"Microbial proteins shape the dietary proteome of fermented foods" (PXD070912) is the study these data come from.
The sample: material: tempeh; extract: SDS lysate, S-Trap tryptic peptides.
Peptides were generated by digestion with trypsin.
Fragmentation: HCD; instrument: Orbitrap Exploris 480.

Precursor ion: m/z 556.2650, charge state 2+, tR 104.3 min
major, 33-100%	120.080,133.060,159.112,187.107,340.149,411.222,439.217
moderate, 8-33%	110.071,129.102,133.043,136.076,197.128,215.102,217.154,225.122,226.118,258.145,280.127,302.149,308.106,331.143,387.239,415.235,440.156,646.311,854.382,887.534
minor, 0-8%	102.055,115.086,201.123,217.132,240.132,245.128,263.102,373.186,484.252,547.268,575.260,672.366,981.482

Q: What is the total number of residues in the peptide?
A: Length: 10 residues.

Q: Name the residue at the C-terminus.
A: N, asparagine.

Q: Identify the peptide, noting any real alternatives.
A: SVAPFGLC(+57.02)FN (confident, 99%)

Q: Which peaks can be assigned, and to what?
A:
187.107  b2
120.080  immonium F
133.060  y1
159.112  a2
280.127  y2
302.149  int. PFG
854.382  y7
415.235  int. VAPF
133.043  immonium C(cam)
440.156  y3
258.145  b3
331.143  int. GLC(+57.02)
575.260  int. PFGLC(+57.02)
263.102  y2-NH3
240.132  b3-H2O
484.252  b5-H2O
672.366  b7
373.186  int. APFG